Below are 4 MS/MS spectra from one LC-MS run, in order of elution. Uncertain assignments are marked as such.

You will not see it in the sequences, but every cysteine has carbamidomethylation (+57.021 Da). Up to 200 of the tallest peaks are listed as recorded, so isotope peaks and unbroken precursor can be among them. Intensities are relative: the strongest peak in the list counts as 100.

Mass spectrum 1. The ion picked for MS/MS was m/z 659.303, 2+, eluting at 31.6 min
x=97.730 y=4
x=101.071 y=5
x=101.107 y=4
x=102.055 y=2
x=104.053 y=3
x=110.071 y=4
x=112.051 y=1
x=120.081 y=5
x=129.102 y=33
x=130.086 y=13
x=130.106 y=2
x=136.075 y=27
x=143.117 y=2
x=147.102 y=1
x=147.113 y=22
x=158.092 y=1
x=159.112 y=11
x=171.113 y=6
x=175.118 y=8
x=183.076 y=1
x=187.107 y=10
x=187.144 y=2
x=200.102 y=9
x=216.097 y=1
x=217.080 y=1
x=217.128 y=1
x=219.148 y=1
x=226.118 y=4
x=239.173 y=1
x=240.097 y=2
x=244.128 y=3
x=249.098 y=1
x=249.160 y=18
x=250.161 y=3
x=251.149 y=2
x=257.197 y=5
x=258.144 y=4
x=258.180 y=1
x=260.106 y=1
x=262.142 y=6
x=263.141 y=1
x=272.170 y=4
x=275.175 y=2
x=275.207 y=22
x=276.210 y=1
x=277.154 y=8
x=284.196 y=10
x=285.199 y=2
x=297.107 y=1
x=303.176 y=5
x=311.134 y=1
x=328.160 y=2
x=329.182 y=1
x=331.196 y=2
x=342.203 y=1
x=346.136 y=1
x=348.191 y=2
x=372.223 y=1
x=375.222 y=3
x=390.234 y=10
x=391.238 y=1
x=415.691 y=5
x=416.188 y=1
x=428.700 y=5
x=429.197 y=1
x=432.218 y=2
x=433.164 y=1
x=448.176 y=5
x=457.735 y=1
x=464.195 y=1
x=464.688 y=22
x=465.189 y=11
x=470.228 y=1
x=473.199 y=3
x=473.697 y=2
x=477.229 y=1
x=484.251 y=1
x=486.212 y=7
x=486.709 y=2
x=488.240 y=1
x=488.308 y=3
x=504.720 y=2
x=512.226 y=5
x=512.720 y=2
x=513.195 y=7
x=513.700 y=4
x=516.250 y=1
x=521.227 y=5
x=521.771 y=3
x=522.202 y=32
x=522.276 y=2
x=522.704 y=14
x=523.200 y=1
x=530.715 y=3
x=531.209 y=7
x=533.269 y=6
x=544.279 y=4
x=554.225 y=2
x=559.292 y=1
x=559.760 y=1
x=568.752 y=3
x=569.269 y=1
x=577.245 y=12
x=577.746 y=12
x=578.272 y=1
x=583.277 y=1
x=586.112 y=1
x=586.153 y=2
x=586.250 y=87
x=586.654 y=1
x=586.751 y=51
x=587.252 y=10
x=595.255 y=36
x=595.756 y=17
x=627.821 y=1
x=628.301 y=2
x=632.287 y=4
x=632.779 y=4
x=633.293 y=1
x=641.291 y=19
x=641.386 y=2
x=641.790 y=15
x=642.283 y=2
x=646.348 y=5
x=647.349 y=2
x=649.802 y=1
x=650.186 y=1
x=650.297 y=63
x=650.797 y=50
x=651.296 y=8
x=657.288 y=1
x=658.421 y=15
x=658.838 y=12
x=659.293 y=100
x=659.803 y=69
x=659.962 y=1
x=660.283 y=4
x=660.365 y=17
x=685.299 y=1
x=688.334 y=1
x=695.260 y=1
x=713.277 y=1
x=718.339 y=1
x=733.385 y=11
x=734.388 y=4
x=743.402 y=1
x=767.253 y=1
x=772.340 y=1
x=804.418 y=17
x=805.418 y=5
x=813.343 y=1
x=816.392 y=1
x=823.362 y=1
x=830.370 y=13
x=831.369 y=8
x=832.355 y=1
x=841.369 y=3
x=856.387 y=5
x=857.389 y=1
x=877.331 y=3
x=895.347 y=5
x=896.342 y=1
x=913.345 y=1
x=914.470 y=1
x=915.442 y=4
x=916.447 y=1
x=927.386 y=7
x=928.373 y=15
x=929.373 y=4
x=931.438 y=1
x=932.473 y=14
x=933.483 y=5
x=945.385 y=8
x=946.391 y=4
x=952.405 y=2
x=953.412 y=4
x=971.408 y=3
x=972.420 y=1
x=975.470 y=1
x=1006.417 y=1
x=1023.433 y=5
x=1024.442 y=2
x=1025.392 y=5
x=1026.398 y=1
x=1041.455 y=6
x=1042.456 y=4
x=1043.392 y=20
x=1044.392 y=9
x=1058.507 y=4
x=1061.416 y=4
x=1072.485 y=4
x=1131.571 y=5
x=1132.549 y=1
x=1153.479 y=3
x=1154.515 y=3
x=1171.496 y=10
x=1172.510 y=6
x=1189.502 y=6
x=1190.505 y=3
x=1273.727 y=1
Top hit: YLAEVAAGDDKK with a calcium ion in place of two protons (+37.947 Da) (unlocalised) [0.90]
Organism: Mus musculus
Peak identities: 147.113 = y1; 275.207 = y2; 390.234 = y3; 1041.455 = y10; 521.227 = y10^2; 277.154 = b2; 348.191 = b3; 813.343 = b8; 928.373 = b9; 1043.392 = b10; 1171.496 = b11; 586.250 = b11^2; 129.102 = y1-H2O; 130.086 = y1-NH3; 257.197 = y2-H2O; 258.180 = y2-NH3; 372.223 = y3-H2O; 952.405 = y9-H2O; 1023.433 = y10-H2O; 512.226 = y10-H2O^2; 512.720 = y10-NH3^2; 1025.392 = b10-H2O; 1153.479 = b11-H2O; 577.245 = b11-H2O^2; 249.160 = a2; 650.297 = prec-H2O^2; 143.117 = internal VA-CO; 171.113 = internal VA; 200.102 = internal AAG; 244.128 = internal DK; 101.107 = K immonium; 136.075 = Y immonium; 130.106 = y1-H2O isotope; 250.161 = a2 isotope; 276.210 = y2 isotope; 391.238 = y3 isotope; 577.746 = b11-H2O^2 isotope; 586.751 = b11^2 isotope; 587.252 = b11^2 2nd isotope; 650.797 = prec-H2O^2 isotope; 651.296 = prec-H2O^2 2nd isotope; 929.373 = b9 isotope; 1024.442 = y10-H2O isotope; 1026.398 = b10-H2O isotope; 1042.456 = y10 isotope; 1044.392 = b10 isotope

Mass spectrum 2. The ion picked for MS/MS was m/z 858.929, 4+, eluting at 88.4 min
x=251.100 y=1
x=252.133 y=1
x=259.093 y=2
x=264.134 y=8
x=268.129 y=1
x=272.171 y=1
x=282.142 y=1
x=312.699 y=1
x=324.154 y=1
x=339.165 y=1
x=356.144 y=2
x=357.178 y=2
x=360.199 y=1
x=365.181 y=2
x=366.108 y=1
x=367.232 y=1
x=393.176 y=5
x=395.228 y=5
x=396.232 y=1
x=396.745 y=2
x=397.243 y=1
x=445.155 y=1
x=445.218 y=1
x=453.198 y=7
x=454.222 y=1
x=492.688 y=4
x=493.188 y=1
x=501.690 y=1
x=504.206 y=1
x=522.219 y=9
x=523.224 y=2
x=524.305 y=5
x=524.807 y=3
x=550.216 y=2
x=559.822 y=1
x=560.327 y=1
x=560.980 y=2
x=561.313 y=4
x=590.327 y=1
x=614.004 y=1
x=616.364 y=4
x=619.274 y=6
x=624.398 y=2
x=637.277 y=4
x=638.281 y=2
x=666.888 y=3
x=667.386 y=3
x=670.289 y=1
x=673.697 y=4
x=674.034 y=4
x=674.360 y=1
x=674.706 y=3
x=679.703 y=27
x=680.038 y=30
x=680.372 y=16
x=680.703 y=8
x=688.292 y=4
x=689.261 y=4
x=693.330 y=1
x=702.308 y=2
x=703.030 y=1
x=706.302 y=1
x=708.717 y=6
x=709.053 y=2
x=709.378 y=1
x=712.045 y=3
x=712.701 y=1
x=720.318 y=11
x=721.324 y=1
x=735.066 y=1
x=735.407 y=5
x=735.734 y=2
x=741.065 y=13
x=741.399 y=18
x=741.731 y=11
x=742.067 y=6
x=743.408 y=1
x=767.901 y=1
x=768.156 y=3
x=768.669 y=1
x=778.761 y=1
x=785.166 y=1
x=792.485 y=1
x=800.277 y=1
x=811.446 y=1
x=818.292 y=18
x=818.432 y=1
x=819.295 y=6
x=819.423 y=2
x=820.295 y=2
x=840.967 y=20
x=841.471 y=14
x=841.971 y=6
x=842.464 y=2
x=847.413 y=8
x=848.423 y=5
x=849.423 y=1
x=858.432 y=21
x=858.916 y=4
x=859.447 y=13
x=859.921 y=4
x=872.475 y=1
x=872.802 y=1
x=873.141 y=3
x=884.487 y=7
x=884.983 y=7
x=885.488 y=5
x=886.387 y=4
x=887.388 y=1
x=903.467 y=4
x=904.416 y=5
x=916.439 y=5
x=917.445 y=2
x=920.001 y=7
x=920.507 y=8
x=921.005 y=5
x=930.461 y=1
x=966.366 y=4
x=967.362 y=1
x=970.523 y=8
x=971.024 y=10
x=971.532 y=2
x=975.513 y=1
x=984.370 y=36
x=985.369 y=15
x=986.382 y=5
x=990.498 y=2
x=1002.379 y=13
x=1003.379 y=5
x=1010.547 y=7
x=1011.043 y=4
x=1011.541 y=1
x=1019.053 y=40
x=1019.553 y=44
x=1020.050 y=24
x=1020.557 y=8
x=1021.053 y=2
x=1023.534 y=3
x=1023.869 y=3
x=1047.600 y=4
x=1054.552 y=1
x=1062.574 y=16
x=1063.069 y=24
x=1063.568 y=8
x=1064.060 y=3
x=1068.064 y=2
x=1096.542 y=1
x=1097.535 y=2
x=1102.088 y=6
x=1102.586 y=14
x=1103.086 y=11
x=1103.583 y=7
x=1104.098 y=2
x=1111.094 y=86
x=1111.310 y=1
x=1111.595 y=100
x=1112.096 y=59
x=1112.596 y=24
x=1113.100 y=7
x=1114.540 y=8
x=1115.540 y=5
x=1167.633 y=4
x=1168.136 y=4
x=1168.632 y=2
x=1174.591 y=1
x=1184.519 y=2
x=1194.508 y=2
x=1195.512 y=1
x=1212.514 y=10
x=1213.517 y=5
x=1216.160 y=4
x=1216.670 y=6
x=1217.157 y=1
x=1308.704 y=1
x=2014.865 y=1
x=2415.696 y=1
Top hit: TPS(+79.97)PPEEPSPLPSPTASPNHTLAPASPAPVRPR [0.55]; alternatively T(+79.97)PSPPEEPSPLPSPTASPNHTLAPASPAPVRPR [0.40]
Too few site-determining ions to place the modification firmly.
Peak identities (best match): 272.171 = y2; 624.398 = y5; 312.699 = y5^2; 792.485 = y7; 396.745 = y7^2; 1047.600 = y10; 524.305 = y10^2; 559.822 = y11^2; 616.364 = y12^2; 666.888 = y13^2; 840.967 = y16^2; 560.980 = y16^3; 884.487 = y17^2; 920.001 = y18^2; 970.523 = y19^2; 1019.053 = y20^2; 679.703 = y20^3; 1062.574 = y21^2; 708.717 = y21^3; 1111.094 = y22^2; 741.065 = y22^3; 1167.633 = y23^2; 778.761 = y23^3; 1216.160 = y24^2; 872.475 = y26^3; 366.108 = b3; 689.261 = b6; 818.292 = b7; 1002.379 = b9; 1212.514 = b11; 1010.547 = y20-NH3^2; 1102.088 = y22-H2O^2; 1102.586 = y22-NH3^2; 268.129 = b3-H3PO4; 365.181 = b4-H3PO4; 720.318 = b7-H3PO4; 800.277 = b7-H2O; 904.416 = b9-H3PO4; 984.370 = b9-H2O; 1114.540 = b11-H3PO4; 1194.508 = b11-H2O; 1184.519 = a11; 259.093 = internal EE; 264.134 = internal PSP-H2O; 282.142 = internal PSP; 324.154 = internal PPE; 356.144 = internal PEE; 357.178 = internal SPTA; 395.228 = internal PSPL; 453.198 = internal PPEE; 637.277 = internal PPEEPS; 396.232 = internal PSPL isotope; 397.243 = y7^2 isotope; 524.807 = y10^2 isotope; 560.327 = y11^2 isotope; 561.313 = y16^3 isotope; 638.281 = internal PPEEPS isotope; 667.386 = y13^2 isotope; 680.038 = y20^3 isotope; 680.372 = y20^3 2nd isotope; 680.703 = y20^3 3rd isotope; 709.053 = y21^3 isotope; 721.324 = b7-H3PO4 isotope; 741.399 = y22^3 isotope; 741.731 = y22^3 2nd isotope; 742.067 = y22^3 3rd isotope; 819.295 = b7 isotope; 820.295 = b7 2nd isotope; 841.471 = y16^2 isotope; 841.971 = y16^2 2nd isotope; 872.802 = y26^3 isotope; 873.141 = y26^3 2nd isotope; 884.983 = y17^2 isotope; 885.488 = y17^2 2nd isotope; 920.507 = y18^2 isotope; 921.005 = y18^2 2nd isotope; 971.024 = y19^2 isotope; 971.532 = y19^2 2nd isotope; 985.369 = b9-H2O isotope; 1003.379 = b9 isotope; 1011.043 = y20-NH3^2 isotope; 1011.541 = y20-NH3^2 2nd isotope; 1019.553 = y20^2 isotope; 1020.050 = y20^2 2nd isotope; 1020.557 = y20^2 3rd isotope; 1063.069 = y21^2 isotope; 1063.568 = y21^2 2nd isotope; 1103.086 = y22-NH3^2 isotope; 1103.583 = y22-NH3^2 2nd isotope; 1111.595 = y22^2 isotope; 1112.096 = y22^2 2nd isotope; 1112.596 = y22^2 3rd isotope; 1115.540 = b11-H3PO4 isotope; 1168.136 = y23^2 isotope; 1168.632 = y23^2 2nd isotope; 1195.512 = b11-H2O isotope; 1213.517 = b11 isotope; 1216.670 = y24^2 isotope

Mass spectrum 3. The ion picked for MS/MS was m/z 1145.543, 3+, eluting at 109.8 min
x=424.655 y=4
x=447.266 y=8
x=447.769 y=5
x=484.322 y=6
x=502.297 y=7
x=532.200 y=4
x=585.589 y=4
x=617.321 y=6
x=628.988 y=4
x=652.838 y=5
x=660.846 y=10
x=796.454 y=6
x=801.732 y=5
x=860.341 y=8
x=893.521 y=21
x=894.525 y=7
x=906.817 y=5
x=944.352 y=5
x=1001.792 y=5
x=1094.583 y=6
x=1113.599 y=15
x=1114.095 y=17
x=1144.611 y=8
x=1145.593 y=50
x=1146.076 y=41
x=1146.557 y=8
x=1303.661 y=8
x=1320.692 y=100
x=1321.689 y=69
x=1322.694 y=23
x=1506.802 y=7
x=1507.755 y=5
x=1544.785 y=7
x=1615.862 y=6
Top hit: VTDSNDNNPVFGESTYSVSVPENSPPNTPVIR isolated at M+2 [0.50]
Peak identities: 484.322 = y4; 796.454 = y7; 893.521 = y8; 447.266 = y8^2; 1094.583 = y10; 1320.692 = y12; 660.846 = y12^2; 1506.802 = y14; 860.341 = b8; 1303.661 = y12-NH3; 447.769 = y8^2 isotope; 894.525 = y8 isotope; 1321.689 = y12 isotope; 1322.694 = y12 2nd isotope

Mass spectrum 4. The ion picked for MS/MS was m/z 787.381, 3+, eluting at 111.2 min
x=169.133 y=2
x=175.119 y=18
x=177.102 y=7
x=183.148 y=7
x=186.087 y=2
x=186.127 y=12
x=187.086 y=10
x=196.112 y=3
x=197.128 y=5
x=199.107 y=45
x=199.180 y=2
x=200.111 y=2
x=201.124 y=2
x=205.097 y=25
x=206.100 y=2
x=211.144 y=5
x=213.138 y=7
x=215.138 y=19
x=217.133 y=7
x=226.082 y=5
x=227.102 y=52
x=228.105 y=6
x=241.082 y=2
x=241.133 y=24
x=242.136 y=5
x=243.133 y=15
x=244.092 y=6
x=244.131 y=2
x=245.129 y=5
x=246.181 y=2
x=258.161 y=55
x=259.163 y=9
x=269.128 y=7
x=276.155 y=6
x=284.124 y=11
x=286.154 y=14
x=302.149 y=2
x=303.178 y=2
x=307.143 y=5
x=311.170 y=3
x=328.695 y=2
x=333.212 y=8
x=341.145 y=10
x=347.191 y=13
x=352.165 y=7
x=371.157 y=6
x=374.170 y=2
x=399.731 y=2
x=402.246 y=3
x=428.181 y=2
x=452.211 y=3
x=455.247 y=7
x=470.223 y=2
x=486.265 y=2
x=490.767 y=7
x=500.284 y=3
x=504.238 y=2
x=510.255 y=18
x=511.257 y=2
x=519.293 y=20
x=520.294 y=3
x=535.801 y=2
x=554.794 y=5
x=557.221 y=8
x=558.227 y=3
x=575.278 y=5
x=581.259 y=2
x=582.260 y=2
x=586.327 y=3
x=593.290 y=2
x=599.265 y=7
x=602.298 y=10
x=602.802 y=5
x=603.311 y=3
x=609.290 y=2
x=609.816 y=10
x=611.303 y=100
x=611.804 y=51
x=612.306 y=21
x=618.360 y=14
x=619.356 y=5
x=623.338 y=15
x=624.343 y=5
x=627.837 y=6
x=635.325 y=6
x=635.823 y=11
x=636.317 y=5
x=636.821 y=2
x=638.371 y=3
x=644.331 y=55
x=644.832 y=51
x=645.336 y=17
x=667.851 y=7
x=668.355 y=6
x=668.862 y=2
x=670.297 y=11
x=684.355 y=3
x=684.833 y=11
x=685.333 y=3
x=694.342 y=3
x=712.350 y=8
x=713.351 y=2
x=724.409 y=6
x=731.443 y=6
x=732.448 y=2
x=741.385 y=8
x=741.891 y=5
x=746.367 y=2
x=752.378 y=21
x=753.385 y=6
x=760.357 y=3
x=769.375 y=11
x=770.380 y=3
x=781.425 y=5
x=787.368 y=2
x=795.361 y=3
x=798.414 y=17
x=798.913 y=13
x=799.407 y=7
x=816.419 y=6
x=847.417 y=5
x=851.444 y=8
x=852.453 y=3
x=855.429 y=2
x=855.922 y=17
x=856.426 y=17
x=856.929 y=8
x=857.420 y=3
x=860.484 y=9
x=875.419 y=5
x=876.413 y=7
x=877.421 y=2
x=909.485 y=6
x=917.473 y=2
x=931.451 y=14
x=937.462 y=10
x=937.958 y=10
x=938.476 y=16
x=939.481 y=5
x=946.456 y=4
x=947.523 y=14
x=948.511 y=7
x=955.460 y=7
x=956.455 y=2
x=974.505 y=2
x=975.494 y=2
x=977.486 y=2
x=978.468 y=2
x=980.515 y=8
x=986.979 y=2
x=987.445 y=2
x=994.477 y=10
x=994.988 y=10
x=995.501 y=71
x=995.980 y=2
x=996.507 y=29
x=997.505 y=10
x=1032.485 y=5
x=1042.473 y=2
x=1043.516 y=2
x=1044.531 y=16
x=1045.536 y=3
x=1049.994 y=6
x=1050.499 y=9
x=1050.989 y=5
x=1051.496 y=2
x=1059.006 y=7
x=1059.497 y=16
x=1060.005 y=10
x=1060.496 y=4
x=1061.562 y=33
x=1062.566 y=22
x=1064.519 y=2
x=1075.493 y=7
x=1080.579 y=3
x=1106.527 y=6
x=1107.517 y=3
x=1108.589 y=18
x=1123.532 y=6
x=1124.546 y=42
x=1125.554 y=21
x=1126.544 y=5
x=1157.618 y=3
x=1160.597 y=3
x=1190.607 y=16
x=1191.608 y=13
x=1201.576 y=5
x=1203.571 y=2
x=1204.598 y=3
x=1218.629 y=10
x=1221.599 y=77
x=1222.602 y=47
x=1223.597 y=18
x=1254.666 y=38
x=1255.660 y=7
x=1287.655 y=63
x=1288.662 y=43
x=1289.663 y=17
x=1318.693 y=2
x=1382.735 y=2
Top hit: LEENYDNFYTVVTDRPLDR isolated at M+1 [0.90]
Bond coverage: 14 of 18; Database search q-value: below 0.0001; Organism: Mus musculus; Residues whose order the peaks leave open: V12-D14, P16-D18
Peak identities: 175.119 = y1; 500.284 = y4; 328.695 = y5^2; 486.265 = y8^2; 535.801 = y9^2; 586.327 = y10^2; 667.851 = y11^2; 741.385 = y12^2; 798.414 = y13^2; 855.922 = y14^2; 937.462 = y15^2; 994.477 = y16^2; 1059.006 = y17^2; 1123.532 = y18^2; 243.133 = b2; 638.371 = y5-H2O; 855.429 = y7-NH3; 847.417 = y14-NH3^2; 1049.994 = y17-H2O^2; 215.138 = a2; 668.355 = y11^2 isotope; 668.862 = y11^2 2nd isotope; 741.891 = y12^2 isotope; 798.913 = y13^2 isotope; 799.407 = y13^2 2nd isotope; 856.426 = y14^2 isotope; 856.929 = y14^2 2nd isotope; 937.958 = y15^2 isotope; 1050.499 = y17-H2O^2 isotope

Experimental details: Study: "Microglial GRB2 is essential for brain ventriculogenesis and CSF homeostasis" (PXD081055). Species of origin: Mus musculus. Whole brain lysed in RIPA, reduced, alkylated, chloroform/methanol precipitated, LysC/trypsin digested, C18 desalted; nanoLC (nanoACQUITY C18, 180 min gradient) on Q Exactive Plus, data-dependent top-20 HCD, label-free quantification. The sample: material: whole brain; genotype: microglia-specific Grb2 knockout (Cx3cr1-Cre Grb2 fl/fl); health: hydrocephalus. The digesting enzyme was trypsin. The mass spectrometer used was Q Exactive Plus, with HCD as the fragmentation method.